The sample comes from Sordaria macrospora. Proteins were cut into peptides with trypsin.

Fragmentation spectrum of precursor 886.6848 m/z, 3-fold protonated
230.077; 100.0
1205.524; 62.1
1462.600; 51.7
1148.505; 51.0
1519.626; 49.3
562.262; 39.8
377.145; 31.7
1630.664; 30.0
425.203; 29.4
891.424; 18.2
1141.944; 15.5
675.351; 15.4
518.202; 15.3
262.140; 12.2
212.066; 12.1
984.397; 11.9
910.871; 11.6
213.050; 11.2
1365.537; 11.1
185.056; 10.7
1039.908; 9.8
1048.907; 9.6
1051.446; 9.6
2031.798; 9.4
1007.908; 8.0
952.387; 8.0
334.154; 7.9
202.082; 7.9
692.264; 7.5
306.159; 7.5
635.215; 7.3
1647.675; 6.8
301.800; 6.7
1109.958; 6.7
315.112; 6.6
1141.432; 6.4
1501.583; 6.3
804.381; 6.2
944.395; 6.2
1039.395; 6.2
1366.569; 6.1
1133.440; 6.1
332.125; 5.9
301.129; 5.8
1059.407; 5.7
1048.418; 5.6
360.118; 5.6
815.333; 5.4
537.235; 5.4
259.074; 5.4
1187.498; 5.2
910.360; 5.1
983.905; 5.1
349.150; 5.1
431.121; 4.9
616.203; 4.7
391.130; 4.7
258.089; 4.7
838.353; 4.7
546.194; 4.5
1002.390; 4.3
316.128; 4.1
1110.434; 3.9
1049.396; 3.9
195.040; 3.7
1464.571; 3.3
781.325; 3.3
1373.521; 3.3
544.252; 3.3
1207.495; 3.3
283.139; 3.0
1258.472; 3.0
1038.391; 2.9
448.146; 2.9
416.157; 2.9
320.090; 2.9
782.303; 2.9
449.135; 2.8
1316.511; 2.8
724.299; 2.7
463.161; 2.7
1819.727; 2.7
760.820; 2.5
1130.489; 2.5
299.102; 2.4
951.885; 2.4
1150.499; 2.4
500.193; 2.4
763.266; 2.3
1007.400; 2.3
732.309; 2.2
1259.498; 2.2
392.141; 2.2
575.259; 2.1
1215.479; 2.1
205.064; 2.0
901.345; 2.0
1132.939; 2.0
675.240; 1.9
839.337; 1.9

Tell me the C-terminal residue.
K (lysine).

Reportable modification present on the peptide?
Yes, it has oxidation on M6, carbamidomethylation on C12 and carbamidomethylation on C15.

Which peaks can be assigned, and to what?
262.140 (y2); 425.203 (y3); 562.262 (y4); 675.351 (y5); 804.381 (y6); 891.424 (y7); 1051.446 (y8); 1148.505 (y9); 1205.524 (y10); 1365.537 (y11); 1462.600 (y12); 1519.626 (y13); 1647.675 (y14); 1819.727 (y16); 910.360 (y16++); 983.905 (y17++); 1048.418 (y18++); 1141.432 (y19++); 230.077 (b2); 377.145 (b3); 692.264 (b5); 544.252 (y4-H2O); 1130.489 (y9-H2O); 1187.498 (y10-H2O); 1630.664 (y14-NH3); 815.333 (y14-H2O++); 951.885 (y17-CH4SO++); 1039.395 (y18-H2O++); 1039.908 (y18-NH3++); 1132.939 (y19-NH3++); 212.066 (b2-H2O); 213.050 (b2-NH3); 360.118 (b3-NH3); 546.194 (b4-NH3); 675.240 (b5-NH3); 202.082 (a2); 349.150 (a3); 205.064 (internal M(ox)G); 258.089 (internal PC(cam)); 283.139 (internal QGP); 301.129 (internal HY); 306.159 (internal FW-CO); 315.112 (internal GPC(cam)); 316.128 (internal WE); 320.090 (internal M(ox)GD); 334.154 (internal FW); 416.157 (internal HYD); 448.146 (internal M(ox)GDQ); 449.135 (internal EM(ox)GD); 463.161 (internal WEM(ox)); 1141.944 (y19++ isotope)

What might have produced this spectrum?
DNFWEM(ox)GDQGPC(cam)GPC(cam)SEIHYDK (0.99)

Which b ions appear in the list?
b2, b3 and b5.

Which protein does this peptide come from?
Alanine--tRNA ligase (ALA1, A0A8S8ZG11), residues 316 to 337.

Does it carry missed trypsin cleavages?
There are none.